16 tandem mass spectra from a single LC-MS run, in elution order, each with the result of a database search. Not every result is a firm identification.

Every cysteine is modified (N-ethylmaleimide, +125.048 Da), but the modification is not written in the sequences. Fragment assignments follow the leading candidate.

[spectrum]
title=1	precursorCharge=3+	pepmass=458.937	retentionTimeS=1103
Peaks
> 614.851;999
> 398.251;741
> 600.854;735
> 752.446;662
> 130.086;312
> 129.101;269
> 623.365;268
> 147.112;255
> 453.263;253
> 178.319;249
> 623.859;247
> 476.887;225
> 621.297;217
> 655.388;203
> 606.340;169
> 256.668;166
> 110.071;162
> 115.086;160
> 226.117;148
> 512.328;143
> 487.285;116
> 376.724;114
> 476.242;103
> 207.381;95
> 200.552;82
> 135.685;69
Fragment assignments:
ion	m/z
y1	147.112
y6	655.388
y7	752.446
y7++	376.724
b3	398.251
b5	623.365
b8++	487.285
b11++	614.851
y1-H2O	129.101
y1-NH3	130.086
y11-H2O++	600.854
b5-NH3	606.340
precursor-NH3+++	453.263
int(QP)	226.117
Peptide: RIQPQPPRSPAK
Confidence: very likely
Other possibilities: none close
Modified residues: none
Molecular formula: C60H103N21O16
Calculated mass: 1373.7892 Da

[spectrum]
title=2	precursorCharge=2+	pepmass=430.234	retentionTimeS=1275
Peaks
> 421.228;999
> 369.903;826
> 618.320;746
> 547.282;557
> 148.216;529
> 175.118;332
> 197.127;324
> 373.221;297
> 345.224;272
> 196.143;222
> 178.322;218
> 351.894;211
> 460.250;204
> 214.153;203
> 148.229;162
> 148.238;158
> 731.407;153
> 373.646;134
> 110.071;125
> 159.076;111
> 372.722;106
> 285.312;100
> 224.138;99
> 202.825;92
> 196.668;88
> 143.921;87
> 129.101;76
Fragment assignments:
ion	m/z
y1	175.118
y3	345.224
y4	460.250
y5	547.282
y6	618.320
y7	731.407
b2-H2O	224.138
a2	214.153
precursor-H2O++	421.228
int(AS)	159.076
Peptide: QLASDAVR
Confidence: near certain
Other possibilities: none close
Modified residues: none
Molecular formula: C35H62N12O13
Calculated mass: 858.4559 Da

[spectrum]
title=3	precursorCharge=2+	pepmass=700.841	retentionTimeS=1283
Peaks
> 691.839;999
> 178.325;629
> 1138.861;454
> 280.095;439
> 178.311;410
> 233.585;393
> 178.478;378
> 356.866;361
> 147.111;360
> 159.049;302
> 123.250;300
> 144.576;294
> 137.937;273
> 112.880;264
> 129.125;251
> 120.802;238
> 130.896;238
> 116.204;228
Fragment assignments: -
Peptide: unknown

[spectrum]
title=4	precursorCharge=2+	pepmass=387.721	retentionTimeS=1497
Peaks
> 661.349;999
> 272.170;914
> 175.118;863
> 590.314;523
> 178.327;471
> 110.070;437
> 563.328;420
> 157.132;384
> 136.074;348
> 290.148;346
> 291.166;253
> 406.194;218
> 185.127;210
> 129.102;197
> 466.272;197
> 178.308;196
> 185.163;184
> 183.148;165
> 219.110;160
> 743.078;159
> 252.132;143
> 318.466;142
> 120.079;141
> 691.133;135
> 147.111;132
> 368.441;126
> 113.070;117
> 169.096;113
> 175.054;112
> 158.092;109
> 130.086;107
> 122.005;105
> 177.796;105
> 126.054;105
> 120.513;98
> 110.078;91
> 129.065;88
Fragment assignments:
ion	m/z
y1	147.111
y3	291.166
y4	406.194
y6	590.314
y7	661.349
b2	185.127
y1-H2O	129.102
y1-NH3	130.086
b5-H2O	466.272
a2	157.132
Peptide: IAALDGSK
Confidence: toss-up
Other possibilities: IAAIDGSK (long shot)
Leucine and isoleucine cannot be told apart here.

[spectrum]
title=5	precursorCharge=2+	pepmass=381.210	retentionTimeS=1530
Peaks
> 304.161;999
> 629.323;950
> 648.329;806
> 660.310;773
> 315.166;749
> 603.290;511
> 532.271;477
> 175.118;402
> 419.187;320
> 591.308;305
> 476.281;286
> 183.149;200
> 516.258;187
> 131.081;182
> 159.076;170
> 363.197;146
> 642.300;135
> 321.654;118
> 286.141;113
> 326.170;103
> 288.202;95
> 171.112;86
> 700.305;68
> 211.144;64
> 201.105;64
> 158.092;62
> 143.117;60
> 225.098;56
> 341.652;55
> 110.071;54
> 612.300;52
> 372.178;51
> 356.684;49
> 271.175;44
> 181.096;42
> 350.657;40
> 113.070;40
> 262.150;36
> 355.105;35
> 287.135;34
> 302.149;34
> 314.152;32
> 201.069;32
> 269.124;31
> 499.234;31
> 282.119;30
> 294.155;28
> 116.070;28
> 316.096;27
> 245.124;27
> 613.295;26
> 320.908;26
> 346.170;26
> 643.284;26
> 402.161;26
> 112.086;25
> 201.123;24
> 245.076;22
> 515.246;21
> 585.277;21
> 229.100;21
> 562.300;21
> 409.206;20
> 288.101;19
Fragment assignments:
ion	m/z
y1	175.118
y2	262.150
y3	363.197
y4	476.281
y5	591.308
y6	648.329
b2	171.112
b3	286.141
y1-NH3	158.092
y2-NH3	245.124
y3-NH3	346.170
a2	143.117
R-NH3 immonium	112.086
Peptide: LGDLTSR
Confidence: very likely
Other possibilities: none close
Modified residues: none
Molecular formula: C31H56N10O12
Calculated mass: 760.4079 Da

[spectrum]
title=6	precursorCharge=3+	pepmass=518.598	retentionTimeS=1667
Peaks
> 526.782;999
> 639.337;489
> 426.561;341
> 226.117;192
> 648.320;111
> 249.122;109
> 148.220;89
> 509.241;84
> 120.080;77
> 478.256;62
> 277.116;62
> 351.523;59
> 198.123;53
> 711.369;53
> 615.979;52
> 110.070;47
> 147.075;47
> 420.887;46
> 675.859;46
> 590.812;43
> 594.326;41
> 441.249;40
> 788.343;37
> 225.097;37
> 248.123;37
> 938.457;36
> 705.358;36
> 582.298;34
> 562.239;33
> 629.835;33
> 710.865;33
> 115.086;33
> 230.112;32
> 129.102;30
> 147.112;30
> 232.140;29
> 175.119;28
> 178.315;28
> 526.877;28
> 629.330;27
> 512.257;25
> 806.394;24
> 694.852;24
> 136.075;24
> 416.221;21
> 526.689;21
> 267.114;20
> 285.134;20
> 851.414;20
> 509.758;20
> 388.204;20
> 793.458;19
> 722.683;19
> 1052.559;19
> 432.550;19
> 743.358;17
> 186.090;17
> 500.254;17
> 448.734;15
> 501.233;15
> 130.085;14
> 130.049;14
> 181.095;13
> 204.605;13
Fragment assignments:
ion	m/z
y1	175.119
y9++	478.256
y10	1052.559
y10++	526.782
y11++	590.812
y12++	639.337
y12+++	426.561
b2	277.116
y11-NH3++	582.298
y13-H2O++	694.852
a2	249.122
int(PQ-CO)	198.123
int(PQ)	226.117
int(TAG)	230.112
F immonium	120.080
Peptide: FEPQPPNTAGSRPR
Confidence: very likely
Other possibilities: none close
Modified residues: none
Molecular formula: C67H104N22O21
Calculated mass: 1552.7746 Da

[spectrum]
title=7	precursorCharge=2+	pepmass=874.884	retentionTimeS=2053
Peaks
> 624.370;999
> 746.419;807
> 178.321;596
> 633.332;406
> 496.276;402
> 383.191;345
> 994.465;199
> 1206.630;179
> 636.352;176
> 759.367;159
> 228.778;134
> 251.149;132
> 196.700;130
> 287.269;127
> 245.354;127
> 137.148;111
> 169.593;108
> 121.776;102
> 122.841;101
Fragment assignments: -
Peptide: unknown

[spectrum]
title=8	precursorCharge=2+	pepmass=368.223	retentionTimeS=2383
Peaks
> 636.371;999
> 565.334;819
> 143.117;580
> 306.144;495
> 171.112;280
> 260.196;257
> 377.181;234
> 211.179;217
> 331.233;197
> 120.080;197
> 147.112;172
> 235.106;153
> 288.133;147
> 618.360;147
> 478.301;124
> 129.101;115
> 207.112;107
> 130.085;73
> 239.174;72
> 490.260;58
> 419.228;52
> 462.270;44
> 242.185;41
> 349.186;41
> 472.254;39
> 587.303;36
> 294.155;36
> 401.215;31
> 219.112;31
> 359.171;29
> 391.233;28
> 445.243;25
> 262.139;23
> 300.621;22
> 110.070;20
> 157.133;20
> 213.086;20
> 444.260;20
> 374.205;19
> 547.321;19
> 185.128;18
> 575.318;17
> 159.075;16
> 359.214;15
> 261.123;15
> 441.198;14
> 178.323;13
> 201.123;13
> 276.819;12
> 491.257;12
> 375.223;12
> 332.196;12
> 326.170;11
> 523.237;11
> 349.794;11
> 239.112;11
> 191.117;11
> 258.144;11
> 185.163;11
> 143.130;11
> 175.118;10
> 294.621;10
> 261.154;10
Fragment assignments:
ion	m/z
y1	147.112
y2	260.196
y3	331.233
y4	478.301
y5	565.334
y6	636.371
b2	171.112
b3	258.144
y1-H2O	129.101
y1-NH3	130.085
y2-H2O	242.185
y5-H2O	547.321
y6-H2O	618.360
a2	143.117
precursor-H2O++	359.214
int(AL-CO)	157.133
int(AS)	159.075
int(AL)	185.128
int(FA-CO)	191.117
int(SF-CO)	207.112
int(FA)	219.112
int(SF)	235.106
int(ASF-H2O)	288.133
int(ASF)	306.144
int(FAL)	332.196
int(ASFA)	377.181
int(SFAL)	419.228
F immonium	120.080
Peptide: VASFALK
Confidence: very likely
Other possibilities: none close
Modified residues: none
Molecular formula: C35H58N8O9
Calculated mass: 734.4327 Da

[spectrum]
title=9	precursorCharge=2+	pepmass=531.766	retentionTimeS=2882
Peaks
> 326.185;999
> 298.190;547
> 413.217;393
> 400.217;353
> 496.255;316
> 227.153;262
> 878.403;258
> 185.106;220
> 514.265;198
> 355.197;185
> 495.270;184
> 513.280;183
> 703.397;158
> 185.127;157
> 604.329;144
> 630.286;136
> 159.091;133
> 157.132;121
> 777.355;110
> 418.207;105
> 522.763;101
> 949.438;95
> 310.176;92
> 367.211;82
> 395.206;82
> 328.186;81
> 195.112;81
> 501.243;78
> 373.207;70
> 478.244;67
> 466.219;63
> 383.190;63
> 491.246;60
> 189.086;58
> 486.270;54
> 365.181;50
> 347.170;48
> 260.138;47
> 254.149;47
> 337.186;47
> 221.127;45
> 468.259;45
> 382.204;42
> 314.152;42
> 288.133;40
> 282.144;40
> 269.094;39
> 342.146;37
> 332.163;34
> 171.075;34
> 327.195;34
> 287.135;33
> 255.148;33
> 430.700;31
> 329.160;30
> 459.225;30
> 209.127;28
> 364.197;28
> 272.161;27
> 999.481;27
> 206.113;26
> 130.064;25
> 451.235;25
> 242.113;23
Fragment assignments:
ion	m/z
y3	501.243
y4	630.286
y5	777.355
y6	878.403
y7	949.438
b2	185.127
y6-H2O++	430.700
y7-H2O++	466.219
a2	157.132
precursor-H2O++	522.763
Peptide: LATFEYYR
Confidence: very likely
Other possibilities: none close
Modified residues: none
Molecular formula: C51H71N11O14
Calculated mass: 1061.5182 Da

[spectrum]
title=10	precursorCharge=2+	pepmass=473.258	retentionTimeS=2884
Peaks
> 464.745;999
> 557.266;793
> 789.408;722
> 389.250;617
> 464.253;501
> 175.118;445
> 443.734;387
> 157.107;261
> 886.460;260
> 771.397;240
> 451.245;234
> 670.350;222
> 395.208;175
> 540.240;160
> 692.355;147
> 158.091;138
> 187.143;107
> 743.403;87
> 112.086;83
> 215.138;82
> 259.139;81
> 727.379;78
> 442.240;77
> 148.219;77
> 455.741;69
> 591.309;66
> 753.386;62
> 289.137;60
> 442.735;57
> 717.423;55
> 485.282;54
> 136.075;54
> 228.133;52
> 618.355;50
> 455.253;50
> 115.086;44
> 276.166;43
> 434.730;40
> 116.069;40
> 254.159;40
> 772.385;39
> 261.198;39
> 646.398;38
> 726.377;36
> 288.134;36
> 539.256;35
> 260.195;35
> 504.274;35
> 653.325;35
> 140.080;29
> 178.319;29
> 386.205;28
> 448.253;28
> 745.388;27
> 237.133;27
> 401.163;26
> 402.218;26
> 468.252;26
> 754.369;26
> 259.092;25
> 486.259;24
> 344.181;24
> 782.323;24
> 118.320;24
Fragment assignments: -
Peptide: unassigned

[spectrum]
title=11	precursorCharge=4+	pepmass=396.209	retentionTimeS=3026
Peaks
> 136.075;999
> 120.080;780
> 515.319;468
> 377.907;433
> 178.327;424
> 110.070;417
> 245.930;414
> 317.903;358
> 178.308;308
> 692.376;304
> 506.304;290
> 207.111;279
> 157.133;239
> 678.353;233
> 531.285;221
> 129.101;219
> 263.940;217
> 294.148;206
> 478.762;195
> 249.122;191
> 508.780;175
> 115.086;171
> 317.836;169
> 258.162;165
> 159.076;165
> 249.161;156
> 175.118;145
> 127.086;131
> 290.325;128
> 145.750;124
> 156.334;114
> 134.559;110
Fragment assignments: -
Peptide: unknown

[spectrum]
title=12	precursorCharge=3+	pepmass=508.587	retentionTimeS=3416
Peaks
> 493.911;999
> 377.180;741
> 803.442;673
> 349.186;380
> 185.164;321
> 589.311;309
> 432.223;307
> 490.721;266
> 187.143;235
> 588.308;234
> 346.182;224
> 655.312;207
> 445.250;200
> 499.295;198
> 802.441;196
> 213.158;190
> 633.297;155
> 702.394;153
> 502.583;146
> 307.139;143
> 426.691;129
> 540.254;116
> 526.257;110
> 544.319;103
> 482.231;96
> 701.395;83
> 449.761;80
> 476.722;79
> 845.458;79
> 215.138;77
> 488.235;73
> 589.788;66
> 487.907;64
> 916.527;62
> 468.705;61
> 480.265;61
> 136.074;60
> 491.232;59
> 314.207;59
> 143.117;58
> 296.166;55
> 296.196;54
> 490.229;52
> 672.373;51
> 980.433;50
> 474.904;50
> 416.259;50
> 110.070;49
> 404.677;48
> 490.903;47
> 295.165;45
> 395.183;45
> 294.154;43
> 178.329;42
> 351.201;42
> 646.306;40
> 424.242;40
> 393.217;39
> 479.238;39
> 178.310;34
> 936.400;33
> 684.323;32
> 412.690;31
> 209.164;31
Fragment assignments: -
Peptide: unidentified

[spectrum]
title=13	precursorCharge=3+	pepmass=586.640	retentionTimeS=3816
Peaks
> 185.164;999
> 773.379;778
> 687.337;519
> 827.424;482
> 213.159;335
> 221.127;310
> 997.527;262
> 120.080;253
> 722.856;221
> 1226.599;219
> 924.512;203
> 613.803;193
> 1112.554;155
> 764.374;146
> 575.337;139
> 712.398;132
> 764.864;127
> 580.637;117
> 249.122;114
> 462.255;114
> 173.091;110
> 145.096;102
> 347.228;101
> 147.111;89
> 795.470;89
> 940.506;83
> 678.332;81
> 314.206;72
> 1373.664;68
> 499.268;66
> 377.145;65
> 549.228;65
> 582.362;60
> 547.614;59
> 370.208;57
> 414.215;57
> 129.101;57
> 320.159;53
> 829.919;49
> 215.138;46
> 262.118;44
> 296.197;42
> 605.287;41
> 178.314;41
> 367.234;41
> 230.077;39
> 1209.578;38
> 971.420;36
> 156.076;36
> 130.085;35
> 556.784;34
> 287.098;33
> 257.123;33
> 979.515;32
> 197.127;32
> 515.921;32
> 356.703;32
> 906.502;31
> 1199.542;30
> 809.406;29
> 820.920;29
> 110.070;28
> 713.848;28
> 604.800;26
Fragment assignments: -
Peptide: unassigned

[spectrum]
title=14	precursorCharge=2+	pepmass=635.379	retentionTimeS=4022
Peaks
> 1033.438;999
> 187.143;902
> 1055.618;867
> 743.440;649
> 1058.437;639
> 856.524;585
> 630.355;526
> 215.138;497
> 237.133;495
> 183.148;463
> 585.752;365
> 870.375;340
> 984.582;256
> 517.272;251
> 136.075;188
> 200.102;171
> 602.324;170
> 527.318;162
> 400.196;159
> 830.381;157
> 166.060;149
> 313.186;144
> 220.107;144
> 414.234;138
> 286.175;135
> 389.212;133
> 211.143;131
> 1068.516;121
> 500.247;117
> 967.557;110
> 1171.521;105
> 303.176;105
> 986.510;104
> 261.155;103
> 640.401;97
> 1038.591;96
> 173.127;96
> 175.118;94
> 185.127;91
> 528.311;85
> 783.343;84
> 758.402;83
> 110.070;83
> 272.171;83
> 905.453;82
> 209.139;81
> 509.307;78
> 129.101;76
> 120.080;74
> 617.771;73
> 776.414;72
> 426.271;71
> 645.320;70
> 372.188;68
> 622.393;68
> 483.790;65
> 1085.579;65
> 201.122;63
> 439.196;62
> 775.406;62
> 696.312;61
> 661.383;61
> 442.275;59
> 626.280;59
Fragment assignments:
ion	m/z
y2	261.155
y7	856.524
y8	984.582
y9	1055.618
y9++	528.311
b2	215.138
b3	286.175
b4	414.234
y1-H2O	129.101
y8-NH3	967.557
y8-H2O++	483.790
y9-NH3	1038.591
a2	187.143
int(IAQ)	313.186
Peptide: TIAQEKIPKNK
Confidence: toss-up
Other possibilities: none close
Apparently also in the isolation window: VHYSSMFDAGR [z=2] - y1 175.118, b2 237.133, y3 303.176, b3 400.196, y6 696.312, y7 783.343, y8 870.375, y9 1033.438

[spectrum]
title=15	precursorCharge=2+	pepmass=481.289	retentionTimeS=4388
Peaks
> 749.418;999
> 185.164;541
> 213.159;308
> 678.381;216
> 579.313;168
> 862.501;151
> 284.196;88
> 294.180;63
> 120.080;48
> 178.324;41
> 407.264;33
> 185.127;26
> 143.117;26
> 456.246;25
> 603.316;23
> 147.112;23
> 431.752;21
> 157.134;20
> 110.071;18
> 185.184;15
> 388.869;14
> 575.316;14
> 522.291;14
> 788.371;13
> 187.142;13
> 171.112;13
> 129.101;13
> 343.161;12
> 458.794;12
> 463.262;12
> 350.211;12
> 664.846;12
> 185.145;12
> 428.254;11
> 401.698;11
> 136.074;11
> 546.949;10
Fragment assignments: -
Peptide: no peptide assigned

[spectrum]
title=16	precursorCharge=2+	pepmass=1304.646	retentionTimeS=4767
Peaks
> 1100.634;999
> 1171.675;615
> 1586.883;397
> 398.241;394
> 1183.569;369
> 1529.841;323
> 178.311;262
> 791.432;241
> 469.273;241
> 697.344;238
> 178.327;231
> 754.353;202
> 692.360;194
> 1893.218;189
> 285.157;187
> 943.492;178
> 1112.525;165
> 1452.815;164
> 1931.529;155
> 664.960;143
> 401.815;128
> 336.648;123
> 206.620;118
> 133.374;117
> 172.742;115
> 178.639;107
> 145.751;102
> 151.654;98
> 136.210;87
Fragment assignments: -
Peptide: none found

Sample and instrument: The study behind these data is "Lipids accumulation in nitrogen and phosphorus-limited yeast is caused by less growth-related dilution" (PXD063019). The study covers Yarrowia lipolytica and Rhodotorula toruloides. The sample: strain: IFO0880; material: cells; method: label-free data-dependent acquisition, Orbitrap Fusion Lumos. enzyme=trypsin. The fragments were produced by HCD.